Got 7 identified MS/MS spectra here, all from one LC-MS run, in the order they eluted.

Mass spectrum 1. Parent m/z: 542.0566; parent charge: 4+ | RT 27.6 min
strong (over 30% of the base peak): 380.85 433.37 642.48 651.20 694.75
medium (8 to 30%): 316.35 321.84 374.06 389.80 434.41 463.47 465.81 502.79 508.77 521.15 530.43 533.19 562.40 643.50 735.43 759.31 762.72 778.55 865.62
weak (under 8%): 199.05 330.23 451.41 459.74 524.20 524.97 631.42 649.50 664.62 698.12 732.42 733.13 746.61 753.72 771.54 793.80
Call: (+42.01)-SK(+304.21)SESPK(+304.21)EPEQLR (0.99)
Explained peaks:
* 321.84 = y5(2+)
* 389.80 = b4(2+)
* 433.37 = b5(2+)
* 463.47 = y9(3+)
* 465.81 = b7(3+)
* 508.77 = b8(3+)
* 562.40 = b2
* 631.42 = b3-H2O
* 642.48 = y5
* 643.50 = y5 iso1
* 649.50 = b3
* 651.20 = y8(2+)
* 694.75 = y9(2+)
* 698.12 = b7(2+)
* 759.31 = y10(2+)
* 762.72 = b8(2+)
* 771.54 = y6
* 778.55 = b4
* 865.62 = b5

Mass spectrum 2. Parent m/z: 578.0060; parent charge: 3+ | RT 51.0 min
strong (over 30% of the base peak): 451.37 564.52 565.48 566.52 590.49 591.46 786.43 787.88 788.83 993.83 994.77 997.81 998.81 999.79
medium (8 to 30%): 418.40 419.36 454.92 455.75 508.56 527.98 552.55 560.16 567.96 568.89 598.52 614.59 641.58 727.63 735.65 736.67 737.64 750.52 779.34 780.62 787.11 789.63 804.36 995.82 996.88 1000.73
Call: (+304.21)-RGIPNYEFK(+304.21) (0.90)
Explained peaks:
* 451.37 = y1
* 567.96 = b7(2+)
* 598.52 = y2
* 641.58 = b8(2+)
* 727.63 = y3

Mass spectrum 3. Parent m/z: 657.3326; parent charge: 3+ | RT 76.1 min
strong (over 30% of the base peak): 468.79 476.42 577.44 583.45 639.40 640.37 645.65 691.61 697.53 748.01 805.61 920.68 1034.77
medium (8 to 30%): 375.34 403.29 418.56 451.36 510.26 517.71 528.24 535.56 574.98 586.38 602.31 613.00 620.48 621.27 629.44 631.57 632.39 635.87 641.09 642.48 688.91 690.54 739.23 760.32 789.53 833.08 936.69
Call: (+304.21)-IDSANMNDDITTSLR (0.99)
Explained peaks:
* 375.34 = y3
* 418.56 = b1
* 476.42 = y4
* 577.44 = y5
* 583.45 = y10(2+) or b8(2+)
* 620.48 = b3
* 631.57 = y11-H2O(2+)
* 641.09 = b9(2+)
* 690.54 = y6
* 691.61 = b4
* 697.53 = b10(2+)
* 739.23 = b11-H2O(2+)
* 748.01 = b11(2+)
* 789.53 = b12-H2O(2+)
* 805.61 = y7 or b5
* 833.08 = b13-H2O(2+)
* 920.68 = y8
* 936.69 = b6
* 1034.77 = y9

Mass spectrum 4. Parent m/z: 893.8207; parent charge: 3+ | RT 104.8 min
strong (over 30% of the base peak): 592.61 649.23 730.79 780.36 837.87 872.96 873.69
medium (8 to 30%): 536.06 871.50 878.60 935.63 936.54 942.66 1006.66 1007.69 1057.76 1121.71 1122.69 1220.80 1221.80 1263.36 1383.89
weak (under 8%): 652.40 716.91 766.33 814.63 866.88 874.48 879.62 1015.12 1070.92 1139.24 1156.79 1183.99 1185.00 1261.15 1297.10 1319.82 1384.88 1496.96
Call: (+304.21)-RIGQPTLLLYVDAGPETM(+15.99)TQR (0.90)
Explained peaks:
* 536.06 = b7(2+)
* 592.61 = b8(2+)
* 649.23 = b9(2+)
* 652.40 = y5
* 730.79 = b10(2+)
* 780.36 = b11(2+)
* 837.87 = b12(2+)
* 872.96 = b13(2+)
* 878.60 = y7
* 879.62 = y7 iso1
* 935.63 = y8
* 936.54 = y8 iso1
* 1006.66 = y9
* 1007.69 = y9 iso1
* 1070.92 = b7
* 1121.71 = y10
* 1122.69 = y10 iso1
* 1183.99 = b8
* 1185.00 = b8 iso1
* 1220.80 = y11
* 1297.10 = b9
* 1383.89 = y12
* 1384.88 = y12 iso1
* 1496.96 = y13

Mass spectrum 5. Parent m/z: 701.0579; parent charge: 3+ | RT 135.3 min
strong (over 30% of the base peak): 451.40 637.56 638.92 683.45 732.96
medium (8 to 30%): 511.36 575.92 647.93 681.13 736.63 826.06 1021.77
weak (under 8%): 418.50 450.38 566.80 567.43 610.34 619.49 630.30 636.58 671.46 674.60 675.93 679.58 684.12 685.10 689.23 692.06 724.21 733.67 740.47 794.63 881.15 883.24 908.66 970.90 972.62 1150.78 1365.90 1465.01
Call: (+304.21)-LGGFDNIESGAVWK(+304.21) (0.99)
Explained peaks:
* 418.50 = b1
* 451.40 = y1
* 511.36 = b7(2+)
* 575.92 = b8(2+)
* 637.56 = y2
* 638.92 = b10-H2O(2+)
* 647.93 = b10(2+)
* 674.60 = b11-H2O(2+)
* 679.58 = b4
* 683.45 = b11(2+)
* 724.21 = b12-H2O(2+)
* 732.96 = b12(2+)
* 736.63 = y3
* 794.63 = b5
* 826.06 = b13(2+)
* 908.66 = b6
* 1021.77 = b7
* 1150.78 = b8
* 1365.90 = b11
* 1465.01 = b12

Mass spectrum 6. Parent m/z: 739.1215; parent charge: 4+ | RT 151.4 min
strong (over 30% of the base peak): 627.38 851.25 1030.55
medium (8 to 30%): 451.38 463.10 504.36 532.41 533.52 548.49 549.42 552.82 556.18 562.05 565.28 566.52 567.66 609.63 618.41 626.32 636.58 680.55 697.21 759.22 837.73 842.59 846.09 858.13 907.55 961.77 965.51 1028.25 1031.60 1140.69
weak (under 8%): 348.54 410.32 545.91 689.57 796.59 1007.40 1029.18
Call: (+304.21)-LMSSNSTDLPLNIEC(+57.02)FM(+15.99)NDK(+304.21) (0.90)
Explained peaks:
* 451.38 = y1
* 548.49 = y2-H2O
* 549.42 = b2 or y2-NH3
* 566.52 = y2
* 618.41 = b3-H2O
* 627.38 = b9(2+)
* 636.58 = b3
* 680.55 = y3
* 837.73 = b5
* 846.09 = b13(2+)
* 851.25 = y11(2+)
* 907.55 = y12(2+) or b6-NH3
* 1140.69 = b8

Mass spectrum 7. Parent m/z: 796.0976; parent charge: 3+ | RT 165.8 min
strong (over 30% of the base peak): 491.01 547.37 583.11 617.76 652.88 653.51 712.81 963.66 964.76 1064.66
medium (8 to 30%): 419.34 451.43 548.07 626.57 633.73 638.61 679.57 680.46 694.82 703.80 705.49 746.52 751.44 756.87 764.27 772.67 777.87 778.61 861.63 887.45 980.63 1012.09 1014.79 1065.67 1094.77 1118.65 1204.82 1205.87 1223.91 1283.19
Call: (+304.21)-FINPFGLASATPATSTSMIR (0.90)
Explained peaks:
* 419.34 = y3
* 491.01 = b6(2+)
* 547.37 = b2-H2O or b7(2+)
* 583.11 = b8(2+)
* 638.61 = y13-H2O(2+)
* 652.88 = b10-H2O(2+)
* 679.57 = b3
* 703.80 = b11-H2O(2+) or y14(2+)
* 712.81 = b11(2+)
* 963.66 = y9
* 964.76 = y9 iso1
* 980.63 = b6
* 1064.66 = y10
* 1065.67 = y10 iso1
* 1118.65 = y11-NH3
* 1223.91 = a9

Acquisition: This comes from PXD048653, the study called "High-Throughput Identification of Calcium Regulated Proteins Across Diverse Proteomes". The sample was prepared from Homo sapiens. HEK293T lysate mixed with EGTA, CaCl2, MgCl2 or both, heated 42-62 °C, soluble fraction collected; reduced, alkylated, SP3 cleanup, LysC/trypsin digestion, TMTpro labelling, fractionation; Orbitrap Eclipse LC-MS/MS. The sample: strain: HEK293T; material: cell lysate, soluble fraction after heating; treatment: thermal gradient 42-62 °C (PISA). Digestion of the proteins employed trypsin. The peptide ions were fragmented by CID; the mass spectrometer was Orbitrap Eclipse. The fragment scans are low resolution (about ±0.5 m/z).